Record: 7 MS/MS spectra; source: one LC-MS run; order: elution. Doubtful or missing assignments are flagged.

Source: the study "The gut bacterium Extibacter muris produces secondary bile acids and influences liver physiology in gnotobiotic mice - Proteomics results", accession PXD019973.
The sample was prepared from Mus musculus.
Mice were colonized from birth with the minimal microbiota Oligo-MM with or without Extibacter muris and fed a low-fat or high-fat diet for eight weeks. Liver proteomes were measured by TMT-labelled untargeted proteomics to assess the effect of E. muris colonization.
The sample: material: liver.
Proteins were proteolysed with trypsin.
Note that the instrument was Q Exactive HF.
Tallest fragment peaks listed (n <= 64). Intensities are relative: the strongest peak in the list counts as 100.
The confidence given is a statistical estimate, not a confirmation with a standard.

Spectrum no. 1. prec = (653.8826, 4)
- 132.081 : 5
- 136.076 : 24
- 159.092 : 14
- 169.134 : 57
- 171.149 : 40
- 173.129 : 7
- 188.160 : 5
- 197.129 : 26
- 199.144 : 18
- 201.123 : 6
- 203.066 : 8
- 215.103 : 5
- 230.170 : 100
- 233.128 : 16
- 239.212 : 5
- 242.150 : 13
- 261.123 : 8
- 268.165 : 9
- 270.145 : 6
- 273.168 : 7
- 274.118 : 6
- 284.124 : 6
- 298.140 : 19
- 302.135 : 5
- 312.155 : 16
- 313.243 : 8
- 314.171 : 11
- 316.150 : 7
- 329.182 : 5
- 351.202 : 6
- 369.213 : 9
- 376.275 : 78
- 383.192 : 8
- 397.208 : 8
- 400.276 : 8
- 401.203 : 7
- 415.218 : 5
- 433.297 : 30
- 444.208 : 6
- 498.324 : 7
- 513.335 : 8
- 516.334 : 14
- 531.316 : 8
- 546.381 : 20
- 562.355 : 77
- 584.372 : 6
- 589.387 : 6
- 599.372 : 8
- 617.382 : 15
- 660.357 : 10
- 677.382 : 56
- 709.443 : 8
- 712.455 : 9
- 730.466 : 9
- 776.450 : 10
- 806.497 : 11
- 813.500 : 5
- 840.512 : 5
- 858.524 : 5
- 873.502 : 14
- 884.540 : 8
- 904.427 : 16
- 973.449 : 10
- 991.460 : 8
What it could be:
1. VVDSLQLTGTK[TMT6plex]PVATPVDWK[TMT6plex] (confidence 0.90)
Bonds covered: 8 of 19
Assigned peaks:
- 132.081 : 5 none
- 136.076 : 24 none
- 159.092 : 14 W immonium
- 169.134 : 57 none
- 171.149 : 40 a2
- 173.129 : 7 none
- 188.160 : 5 none
- 197.129 : 26 none
- 199.144 : 18 b2
- 201.123 : 6 none
- 203.066 : 8 none
- 215.103 : 5 none
- 230.170 : 100 tag ion
- 233.128 : 16 none
- 239.212 : 5 none
- 242.150 : 13 none
- 261.123 : 8 none
- 268.165 : 9 internal-PVA
- 270.145 : 6 internal-ATP
- 273.168 : 7 y2-NH3++
- 274.118 : 6 none
- 284.124 : 6 internal-VDS-H2O
- 298.140 : 19 internal-DSL-H2O
- 302.135 : 5 internal-VDS
- 312.155 : 16 internal-PVD
- 313.243 : 8 none
- 314.171 : 11 b3
- 316.150 : 7 internal-DSL
- 329.182 : 5 internal-SLQ
- 351.202 : 6 none
- 369.213 : 9 internal-PVAT
- 376.275 : 78 y1
- 383.192 : 8 b4-H2O
- 397.208 : 8 none
- 400.276 : 8 none
- 401.203 : 7 b4
- 415.218 : 5 internal-VDSL
- 433.297 : 30 none
- 444.208 : 6 internal-DSLQ
- 498.324 : 7 internal-GTK[TMT6plex]-H2O
- 513.335 : 8 none
- 516.334 : 14 internal-GTK[TMT6plex]
- 531.316 : 8 none
- 546.381 : 20 none
- 562.355 : 77 y2
- 584.372 : 6 none
- 589.387 : 6 none
- 599.372 : 8 none
- 617.382 : 15 internal-TGTK[TMT6plex]
- 660.357 : 10 y3-NH3
- 677.382 : 56 y3
- 709.443 : 8 none
- 712.455 : 9 none
- 730.466 : 9 none
- 776.450 : 10 y4
- 806.497 : 11 none
- 813.500 : 5 none
- 840.512 : 5 none
- 858.524 : 5 none
- 873.502 : 14 y5
- 884.540 : 8 none
- 904.427 : 16 none
- 973.449 : 10 none
- 991.460 : 8 none

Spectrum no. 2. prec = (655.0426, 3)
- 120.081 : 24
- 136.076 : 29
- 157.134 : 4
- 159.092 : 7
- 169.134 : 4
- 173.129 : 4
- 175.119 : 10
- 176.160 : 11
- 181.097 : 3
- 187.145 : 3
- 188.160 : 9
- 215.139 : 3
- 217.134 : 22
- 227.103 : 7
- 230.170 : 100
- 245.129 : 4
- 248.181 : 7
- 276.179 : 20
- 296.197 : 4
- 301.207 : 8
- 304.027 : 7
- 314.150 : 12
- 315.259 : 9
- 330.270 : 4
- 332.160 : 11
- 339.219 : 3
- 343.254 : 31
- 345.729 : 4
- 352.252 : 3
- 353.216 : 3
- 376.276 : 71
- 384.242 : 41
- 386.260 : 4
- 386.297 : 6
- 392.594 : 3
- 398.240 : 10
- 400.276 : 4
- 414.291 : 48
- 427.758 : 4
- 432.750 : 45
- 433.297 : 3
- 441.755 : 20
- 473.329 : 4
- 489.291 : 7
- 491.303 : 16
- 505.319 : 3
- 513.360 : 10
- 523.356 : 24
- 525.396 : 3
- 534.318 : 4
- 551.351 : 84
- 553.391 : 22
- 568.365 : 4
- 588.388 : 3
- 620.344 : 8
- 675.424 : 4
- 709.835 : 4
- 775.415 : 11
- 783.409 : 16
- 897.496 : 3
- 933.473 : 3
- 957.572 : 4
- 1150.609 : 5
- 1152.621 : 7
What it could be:
1. [TMT6plex]-LAHPFSLAIYEDK[TMT6plex] selected as M+1 (confidence 0.99)
Bonds covered: 9 of 12
Assigned peaks:
- 120.081 : 24 F immonium
- 136.076 : 29 Y immonium
- 157.134 : 4 none
- 159.092 : 7 none
- 169.134 : 4 none
- 173.129 : 4 none
- 175.119 : 10 none
- 176.160 : 11 none
- 181.097 : 3 none
- 187.145 : 3 none
- 188.160 : 9 none
- 215.139 : 3 none
- 217.134 : 22 internal-PF-CO
- 227.103 : 7 none
- 230.170 : 100 tag ion
- 245.129 : 4 internal-PF
- 248.181 : 7 none
- 276.179 : 20 b3++
- 296.197 : 4 none
- 301.207 : 8 none
- 304.027 : 7 none
- 314.150 : 12 internal-PFS-H2O
- 315.259 : 9 a1
- 330.270 : 4 none
- 332.160 : 11 internal-PFS
- 339.219 : 3 none
- 343.254 : 31 b1
- 345.729 : 4 none
- 352.252 : 3 none
- 353.216 : 3 none
- 376.276 : 71 y1
- 384.242 : 41 none
- 386.260 : 4 none
- 386.297 : 6 a2
- 392.594 : 3 none
- 398.240 : 10 b5++
- 400.276 : 4 none
- 414.291 : 48 b2
- 427.758 : 4 none
- 432.750 : 45 b6-H2O++
- 433.297 : 3 none
- 441.755 : 20 b6++
- 473.329 : 4 none
- 489.291 : 7 b7-H2O++
- 491.303 : 16 y2
- 505.319 : 3 none
- 513.360 : 10 none
- 523.356 : 24 a3
- 525.396 : 3 none
- 534.318 : 4 none
- 551.351 : 84 b3
- 553.391 : 22 none
- 568.365 : 4 none
- 588.388 : 3 none
- 620.344 : 8 y3
- 675.424 : 4 none
- 709.835 : 4 none
- 775.415 : 11 none
- 783.409 : 16 y4
- 897.496 : 3 none
- 933.473 : 3 none
- 957.572 : 4 none
- 1150.609 : 5 y8-NH3
- 1152.621 : 7 none

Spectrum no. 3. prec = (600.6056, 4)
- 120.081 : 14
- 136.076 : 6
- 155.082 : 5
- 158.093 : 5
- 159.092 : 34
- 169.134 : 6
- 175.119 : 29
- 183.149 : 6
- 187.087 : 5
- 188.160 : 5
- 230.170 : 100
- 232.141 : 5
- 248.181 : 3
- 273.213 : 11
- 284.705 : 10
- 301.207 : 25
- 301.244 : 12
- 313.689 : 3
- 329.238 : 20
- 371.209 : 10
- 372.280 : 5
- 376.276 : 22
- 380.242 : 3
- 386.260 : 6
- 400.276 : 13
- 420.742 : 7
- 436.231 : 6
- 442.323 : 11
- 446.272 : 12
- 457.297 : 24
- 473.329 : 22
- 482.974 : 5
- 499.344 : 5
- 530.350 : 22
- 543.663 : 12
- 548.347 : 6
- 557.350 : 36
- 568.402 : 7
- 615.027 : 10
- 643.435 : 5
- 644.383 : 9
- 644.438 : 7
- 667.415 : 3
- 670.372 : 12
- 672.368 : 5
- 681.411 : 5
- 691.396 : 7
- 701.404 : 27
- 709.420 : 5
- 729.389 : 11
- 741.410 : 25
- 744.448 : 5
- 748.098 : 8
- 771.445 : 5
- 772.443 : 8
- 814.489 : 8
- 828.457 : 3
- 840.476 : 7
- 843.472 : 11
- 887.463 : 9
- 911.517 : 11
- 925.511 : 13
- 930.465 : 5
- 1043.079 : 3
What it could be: no peptide assigned

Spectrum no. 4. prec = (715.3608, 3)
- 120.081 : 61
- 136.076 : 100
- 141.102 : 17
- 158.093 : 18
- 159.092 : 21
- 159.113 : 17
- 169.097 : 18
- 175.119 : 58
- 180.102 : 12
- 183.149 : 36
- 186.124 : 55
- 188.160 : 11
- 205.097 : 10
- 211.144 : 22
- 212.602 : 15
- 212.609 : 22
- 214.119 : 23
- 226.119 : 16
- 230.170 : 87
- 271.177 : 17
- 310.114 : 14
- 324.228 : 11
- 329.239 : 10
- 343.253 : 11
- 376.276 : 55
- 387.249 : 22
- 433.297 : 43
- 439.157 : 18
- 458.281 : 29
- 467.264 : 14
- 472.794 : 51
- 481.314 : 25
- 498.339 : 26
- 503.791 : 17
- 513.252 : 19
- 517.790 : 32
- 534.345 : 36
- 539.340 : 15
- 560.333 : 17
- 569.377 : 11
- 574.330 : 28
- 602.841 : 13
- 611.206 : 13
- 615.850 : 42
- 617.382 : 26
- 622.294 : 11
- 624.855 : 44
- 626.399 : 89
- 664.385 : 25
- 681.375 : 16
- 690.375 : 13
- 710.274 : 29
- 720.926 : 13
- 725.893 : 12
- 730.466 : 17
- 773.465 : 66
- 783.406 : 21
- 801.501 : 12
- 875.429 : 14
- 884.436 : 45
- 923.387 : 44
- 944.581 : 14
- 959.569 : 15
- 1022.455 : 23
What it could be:
1. NVVGDHADDVYSVFGAPILR (confidence 0.99)
Bonds covered: 10 of 19
Assigned peaks:
- 120.081 : 61 F immonium
- 136.076 : 100 Y immonium
- 141.102 : 17 none
- 158.093 : 18 y1-NH3
- 159.092 : 21 none
- 159.113 : 17 none
- 169.097 : 18 none
- 175.119 : 58 y1
- 180.102 : 12 none
- 183.149 : 36 none
- 186.124 : 55 a2
- 188.160 : 11 none
- 205.097 : 10 none
- 211.144 : 22 none
- 212.602 : 15 none
- 212.609 : 22 none
- 214.119 : 23 b2
- 226.119 : 16 internal-GAP
- 230.170 : 87 none
- 271.177 : 17 y2-NH3
- 310.114 : 14 internal-GDH
- 324.228 : 11 internal-PIL
- 329.239 : 10 none
- 343.253 : 11 none
- 376.276 : 55 none
- 387.249 : 22 none
- 433.297 : 43 none
- 439.157 : 18 internal-DHAD
- 458.281 : 29 none
- 467.264 : 14 none
- 472.794 : 51 none
- 481.314 : 25 y4-NH3
- 498.339 : 26 y4
- 503.791 : 17 none
- 513.252 : 19 none
- 517.790 : 32 none
- 534.345 : 36 none
- 539.340 : 15 none
- 560.333 : 17 none
- 569.377 : 11 y5
- 574.330 : 28 none
- 602.841 : 13 y11-NH3++
- 611.206 : 13 none
- 615.850 : 42 none
- 617.382 : 26 none
- 622.294 : 11 b6
- 624.855 : 44 none
- 626.399 : 89 y6
- 664.385 : 25 none
- 681.375 : 16 none
- 690.375 : 13 none
- 710.274 : 29 none
- 720.926 : 13 none
- 725.893 : 12 none
- 730.466 : 17 none
- 773.465 : 66 y7
- 783.406 : 21 none
- 801.501 : 12 none
- 875.429 : 14 none
- 884.436 : 45 none
- 923.387 : 44 b9
- 944.581 : 14 none
- 959.569 : 15 y9
- 1022.455 : 23 b10

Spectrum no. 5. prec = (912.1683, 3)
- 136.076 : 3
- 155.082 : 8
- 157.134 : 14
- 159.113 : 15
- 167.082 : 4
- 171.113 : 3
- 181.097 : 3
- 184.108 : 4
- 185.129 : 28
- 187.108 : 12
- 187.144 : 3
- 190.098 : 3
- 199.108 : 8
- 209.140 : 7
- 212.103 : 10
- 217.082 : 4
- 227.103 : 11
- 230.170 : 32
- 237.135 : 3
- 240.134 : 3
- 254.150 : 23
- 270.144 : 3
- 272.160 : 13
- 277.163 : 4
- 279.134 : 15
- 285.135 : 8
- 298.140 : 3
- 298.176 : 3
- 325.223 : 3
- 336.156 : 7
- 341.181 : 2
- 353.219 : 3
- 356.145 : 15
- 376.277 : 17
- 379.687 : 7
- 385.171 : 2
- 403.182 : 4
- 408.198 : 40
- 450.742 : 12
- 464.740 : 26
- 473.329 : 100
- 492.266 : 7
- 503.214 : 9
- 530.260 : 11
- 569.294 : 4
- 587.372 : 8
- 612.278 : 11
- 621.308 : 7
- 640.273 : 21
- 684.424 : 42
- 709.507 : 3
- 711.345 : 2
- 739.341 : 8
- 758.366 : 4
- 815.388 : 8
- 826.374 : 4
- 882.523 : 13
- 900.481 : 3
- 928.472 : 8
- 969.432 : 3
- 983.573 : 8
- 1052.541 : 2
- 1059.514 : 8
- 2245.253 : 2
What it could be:
1. IASVTDIPEEFHVSLLTPTPNPK[TMT6plex] (confidence 0.90)
Bonds covered: 8 of 22
Assigned peaks:
- 136.076 : 3 none
- 155.082 : 8 none
- 157.134 : 14 a2
- 159.113 : 15 internal-SV-CO
- 167.082 : 4 none
- 171.113 : 3 internal-TP-CO
- 181.097 : 3 internal-TP-H2O
- 184.108 : 4 internal-PN-CO
- 185.129 : 28 b2
- 187.108 : 12 internal-SV
- 187.144 : 3 none
- 190.098 : 3 none
- 199.108 : 8 internal-TP
- 209.140 : 7 internal-HV-CO
- 212.103 : 10 internal-PN
- 217.082 : 4 internal-TD
- 227.103 : 11 internal-PE
- 230.170 : 32 tag ion
- 237.135 : 3 internal-HV
- 240.134 : 3 none
- 254.150 : 23 b3-H2O
- 270.144 : 3 none
- 272.160 : 13 b3
- 277.163 : 4 none
- 279.134 : 15 none
- 285.135 : 8 internal-FH
- 298.140 : 3 none
- 298.176 : 3 none
- 325.223 : 3 none
- 336.156 : 7 none
- 341.181 : 2 none
- 353.219 : 3 b4-H2O
- 356.145 : 15 internal-PEE
- 376.277 : 17 y1
- 379.687 : 7 none
- 385.171 : 2 none
- 403.182 : 4 internal-SVTD
- 408.198 : 40 none
- 450.742 : 12 none
- 464.740 : 26 none
- 473.329 : 100 y2
- 492.266 : 7 none
- 503.214 : 9 internal-PEEF
- 530.260 : 11 none
- 569.294 : 4 b6-H2O
- 587.372 : 8 y3
- 612.278 : 11 none
- 621.308 : 7 none
- 640.273 : 21 internal-PEEFH
- 684.424 : 42 y4
- 709.507 : 3 none
- 711.345 : 2 none
- 739.341 : 8 internal-PEEFHV
- 758.366 : 4 none
- 815.388 : 8 none
- 826.374 : 4 none
- 882.523 : 13 y6
- 900.481 : 3 none
- 928.472 : 8 none
- 969.432 : 3 none
- 983.573 : 8 y7
- 1052.541 : 2 none
- 1059.514 : 8 none
- 2245.253 : 2 none

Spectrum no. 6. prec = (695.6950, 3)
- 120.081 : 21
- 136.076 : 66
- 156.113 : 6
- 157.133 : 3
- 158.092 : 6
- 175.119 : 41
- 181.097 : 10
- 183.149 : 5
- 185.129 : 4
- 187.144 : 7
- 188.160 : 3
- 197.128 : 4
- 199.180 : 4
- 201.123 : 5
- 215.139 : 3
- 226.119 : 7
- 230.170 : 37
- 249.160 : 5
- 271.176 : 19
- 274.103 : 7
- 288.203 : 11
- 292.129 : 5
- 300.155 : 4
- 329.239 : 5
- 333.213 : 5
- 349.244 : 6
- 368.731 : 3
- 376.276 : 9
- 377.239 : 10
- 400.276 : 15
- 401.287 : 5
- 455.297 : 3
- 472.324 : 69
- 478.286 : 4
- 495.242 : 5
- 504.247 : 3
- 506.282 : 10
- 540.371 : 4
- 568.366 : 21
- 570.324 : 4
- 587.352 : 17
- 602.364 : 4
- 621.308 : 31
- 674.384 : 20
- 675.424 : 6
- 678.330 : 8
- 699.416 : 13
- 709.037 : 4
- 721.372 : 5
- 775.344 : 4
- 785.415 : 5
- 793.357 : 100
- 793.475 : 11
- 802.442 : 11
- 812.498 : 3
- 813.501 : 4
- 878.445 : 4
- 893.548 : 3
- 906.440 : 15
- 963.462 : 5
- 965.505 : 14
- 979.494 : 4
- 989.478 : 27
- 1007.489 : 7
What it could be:
1. [TMT6plex]-FEDGDLTLYQSN[Deamidated]AILR (confidence 0.99)
Bonds covered: 15 of 15
Assigned peaks:
- 120.081 : 21 F immonium
- 136.076 : 66 Y immonium
- 156.113 : 6 none
- 157.133 : 3 internal-AI-CO
- 158.092 : 6 y1-NH3
- 175.119 : 41 y1
- 181.097 : 10 none
- 183.149 : 5 none
- 185.129 : 4 internal-AI
- 187.144 : 7 internal-LT-CO
- 188.160 : 3 none
- 197.128 : 4 internal-LT-H2O
- 199.180 : 4 none
- 201.123 : 5 none
- 215.139 : 3 internal-LT
- 226.119 : 7 none
- 230.170 : 37 tag ion
- 249.160 : 5 none
- 271.176 : 19 y2-NH3
- 274.103 : 7 internal-SN[Deamidated]A
- 288.203 : 11 y2
- 292.129 : 5 internal-YQ
- 300.155 : 4 internal-N[Deamidated]AI
- 329.239 : 5 none
- 333.213 : 5 none
- 349.244 : 6 a1
- 368.731 : 3 none
- 376.276 : 9 none
- 377.239 : 10 b1
- 400.276 : 15 none
- 401.287 : 5 y3
- 455.297 : 3 y4-NH3
- 472.324 : 69 y4
- 478.286 : 4 a2
- 495.242 : 5 none
- 504.247 : 3 none
- 506.282 : 10 b2
- 540.371 : 4 none
- 568.366 : 21 none
- 570.324 : 4 y5-NH3
- 587.352 : 17 y5
- 602.364 : 4 none
- 621.308 : 31 b3
- 674.384 : 20 y6
- 675.424 : 6 none
- 678.330 : 8 b4
- 699.416 : 13 none
- 709.037 : 4 none
- 721.372 : 5 none
- 775.344 : 4 b5-H2O
- 785.415 : 5 y7-NH3
- 793.357 : 100 b5
- 793.475 : 11 none
- 802.442 : 11 y7
- 812.498 : 3 none
- 813.501 : 4 none
- 878.445 : 4 a6
- 893.548 : 3 none
- 906.440 : 15 b6
- 963.462 : 5 none
- 965.505 : 14 y8
- 979.494 : 4 a7
- 989.478 : 27 b7-H2O
- 1007.489 : 7 b7

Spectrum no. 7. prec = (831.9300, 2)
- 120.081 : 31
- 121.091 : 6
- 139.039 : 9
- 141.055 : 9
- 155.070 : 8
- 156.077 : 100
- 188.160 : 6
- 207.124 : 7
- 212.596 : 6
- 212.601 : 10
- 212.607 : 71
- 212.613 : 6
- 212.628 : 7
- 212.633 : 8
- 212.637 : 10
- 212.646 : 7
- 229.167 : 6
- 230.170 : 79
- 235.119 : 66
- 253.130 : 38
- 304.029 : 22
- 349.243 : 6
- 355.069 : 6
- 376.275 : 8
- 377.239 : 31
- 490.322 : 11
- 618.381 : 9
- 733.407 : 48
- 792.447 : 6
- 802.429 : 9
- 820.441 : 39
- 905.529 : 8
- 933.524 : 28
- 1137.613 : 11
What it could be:
1. [TMT6plex]-FIQDSIFGLC[Carbamidomethyl]PH (confidence 0.99)
Bonds covered: 9 of 11
Assigned peaks:
- 120.081 : 31 F immonium
- 121.091 : 6 none
- 139.039 : 9 none
- 141.055 : 9 none
- 155.070 : 8 none
- 156.077 : 100 y1
- 188.160 : 6 none
- 207.124 : 7 none
- 212.596 : 6 none
- 212.601 : 10 none
- 212.607 : 71 none
- 212.613 : 6 none
- 212.628 : 7 none
- 212.633 : 8 none
- 212.637 : 10 none
- 212.646 : 7 none
- 229.167 : 6 none
- 230.170 : 79 tag ion
- 235.119 : 66 y2-H2O
- 253.130 : 38 y2
- 304.029 : 22 none
- 349.243 : 6 a1
- 355.069 : 6 none
- 376.275 : 8 none
- 377.239 : 31 b1
- 490.322 : 11 b2
- 618.381 : 9 b3
- 733.407 : 48 b4
- 792.447 : 6 a5
- 802.429 : 9 b5-H2O
- 820.441 : 39 b5
- 905.529 : 8 a6
- 933.524 : 28 b6
- 1137.613 : 11 b8